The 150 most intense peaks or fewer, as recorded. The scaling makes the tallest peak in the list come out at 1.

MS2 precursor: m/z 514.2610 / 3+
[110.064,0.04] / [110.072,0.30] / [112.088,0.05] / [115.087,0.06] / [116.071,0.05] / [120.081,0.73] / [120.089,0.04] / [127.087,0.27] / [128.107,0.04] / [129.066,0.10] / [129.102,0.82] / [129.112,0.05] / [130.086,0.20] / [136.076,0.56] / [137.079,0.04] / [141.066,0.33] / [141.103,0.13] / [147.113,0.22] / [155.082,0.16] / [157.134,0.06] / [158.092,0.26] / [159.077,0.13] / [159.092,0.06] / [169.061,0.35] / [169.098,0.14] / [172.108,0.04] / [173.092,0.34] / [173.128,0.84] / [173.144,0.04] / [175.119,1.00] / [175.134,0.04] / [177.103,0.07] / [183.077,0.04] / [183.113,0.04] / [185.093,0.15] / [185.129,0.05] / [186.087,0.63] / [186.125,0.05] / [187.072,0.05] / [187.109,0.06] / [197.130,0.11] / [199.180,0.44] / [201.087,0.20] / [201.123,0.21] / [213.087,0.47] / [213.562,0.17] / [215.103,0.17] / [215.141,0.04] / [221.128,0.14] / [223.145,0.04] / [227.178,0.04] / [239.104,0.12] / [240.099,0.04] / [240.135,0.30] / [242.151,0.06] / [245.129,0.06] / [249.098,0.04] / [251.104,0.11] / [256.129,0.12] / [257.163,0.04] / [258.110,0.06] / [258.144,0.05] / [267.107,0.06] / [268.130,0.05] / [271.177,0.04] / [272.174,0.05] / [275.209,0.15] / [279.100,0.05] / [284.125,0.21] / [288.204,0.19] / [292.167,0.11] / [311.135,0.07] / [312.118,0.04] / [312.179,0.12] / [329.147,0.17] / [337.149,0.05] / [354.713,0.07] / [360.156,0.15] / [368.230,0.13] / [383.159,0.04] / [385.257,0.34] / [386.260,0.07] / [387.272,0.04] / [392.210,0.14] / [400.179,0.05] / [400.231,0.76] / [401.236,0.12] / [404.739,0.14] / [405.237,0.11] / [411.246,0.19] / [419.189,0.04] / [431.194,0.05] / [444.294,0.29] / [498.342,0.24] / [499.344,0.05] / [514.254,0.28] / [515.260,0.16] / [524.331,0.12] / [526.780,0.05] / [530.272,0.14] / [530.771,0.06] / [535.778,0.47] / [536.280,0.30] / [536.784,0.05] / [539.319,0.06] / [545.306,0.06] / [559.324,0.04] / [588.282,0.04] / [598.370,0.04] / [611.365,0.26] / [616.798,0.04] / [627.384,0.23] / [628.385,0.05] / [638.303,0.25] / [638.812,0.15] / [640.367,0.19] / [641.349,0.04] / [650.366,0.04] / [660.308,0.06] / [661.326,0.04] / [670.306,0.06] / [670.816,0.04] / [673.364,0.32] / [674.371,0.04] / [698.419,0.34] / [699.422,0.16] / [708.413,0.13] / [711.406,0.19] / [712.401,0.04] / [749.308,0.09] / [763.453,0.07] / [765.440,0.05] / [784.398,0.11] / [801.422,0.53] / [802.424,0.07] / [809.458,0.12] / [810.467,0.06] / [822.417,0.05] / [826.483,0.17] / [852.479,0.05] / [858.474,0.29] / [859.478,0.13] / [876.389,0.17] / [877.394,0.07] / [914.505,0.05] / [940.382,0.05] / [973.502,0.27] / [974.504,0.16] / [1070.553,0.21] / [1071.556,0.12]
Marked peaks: 147.113 (y(1)) | 275.209 (y(2)) | 539.319 (y(4)) | 640.367 (y(5)) | 711.406 (y(6)) | 858.474 (y(7)) | 973.502 (y(8)) | 1070.553 (y(9)) | 535.778 (y(9)++) | 186.087 (b(2)) | 400.179 (b(4)) | 129.102 (y(1)-H2O) | 130.086 (y(1)-NH3) | 526.780 (y(9)-H2O++) | 169.061 (b(2)-NH3) | 268.130 (b(3)-NH3) | 383.159 (b(4)-NH3) | 158.092 (a(2)) | 257.163 (a(3)) | 284.125 (internal DAP) | 329.147 (internal NVD) | 360.156 (internal PDF) | 431.194 (internal APDF) | 120.081 (imm F) | 136.076 (imm Y) | 137.079 (imm Y iso1) | 536.280 (y(9)++ iso1) | 536.784 (y(9)++ iso2) | 859.478 (y(7) iso1) | 974.504 (y(8) iso1) | 1071.556 (y(9) iso1)
Candidate: ANVDAPDFATTYKK
Assignment confidence: 99%
Formula: C69H105N17O23; Theoretical neutral mass: 1539.7569 Da; Matched intensity: 31%; Bond coverage: 10 of 13; Organism: Dreissena polymorpha; Observed mass: 1539.761 Da; Residues whose order the peaks leave open: A1-N2, V3-D4, T11-Y12

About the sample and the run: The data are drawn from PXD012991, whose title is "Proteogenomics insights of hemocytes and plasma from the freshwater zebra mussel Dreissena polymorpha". Sample organism: Dreissena polymorpha. The digesting enzyme was trypsin. Mass spectrometer: Q Exactive.